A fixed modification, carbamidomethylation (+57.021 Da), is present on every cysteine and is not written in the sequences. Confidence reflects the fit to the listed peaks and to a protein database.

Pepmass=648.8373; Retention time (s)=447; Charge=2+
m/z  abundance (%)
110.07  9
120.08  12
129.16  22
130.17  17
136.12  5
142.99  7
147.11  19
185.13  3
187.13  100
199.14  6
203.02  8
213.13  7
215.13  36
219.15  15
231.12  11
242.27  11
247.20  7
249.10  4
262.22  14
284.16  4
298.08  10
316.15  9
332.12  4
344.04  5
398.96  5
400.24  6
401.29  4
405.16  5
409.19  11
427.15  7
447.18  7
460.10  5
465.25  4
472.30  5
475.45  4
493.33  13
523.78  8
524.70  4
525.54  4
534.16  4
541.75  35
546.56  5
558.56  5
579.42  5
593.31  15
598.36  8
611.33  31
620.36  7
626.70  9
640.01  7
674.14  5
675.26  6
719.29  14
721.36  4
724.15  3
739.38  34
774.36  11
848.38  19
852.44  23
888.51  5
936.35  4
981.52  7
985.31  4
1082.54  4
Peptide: TLTELKSDFDK, 0.99
Calculated mass: 1295.6609 Da; Precursor error: -0.7 ppm; Bonds covered: 9 of 10; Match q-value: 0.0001
Marked peaks:
120.08 Imm-F
129.16 y(1)-H2O+
147.11 y(1)+
187.13 a(2)+
215.13 b(2)+
262.22 y(2)+
298.08 b(3)-H2O+
316.15 b(3)+
409.19 y(3)+
427.15 b(4)-H2O+
541.75 y(9)++
593.31 y(5)-H2O+
598.36 y(10)++
611.33 y(5)+
640.01 p-H2O++
721.36 y(6)-H2O+
739.38 y(6)+
852.44 y(7)+
888.51 b(8)+
981.52 y(8)+
1082.54 y(9)+

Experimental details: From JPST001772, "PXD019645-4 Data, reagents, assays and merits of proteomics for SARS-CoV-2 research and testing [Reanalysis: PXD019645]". Cell lysates digested, fractionated, analysed by LC-MS/MS on an Orbitrap Fusion Lumos. Proteolysis was carried out with trypsin. Measurements were performed with Orbitrap Fusion Lumos as the instrument. Fragment masses are of low resolution, good to about 0.5 m/z.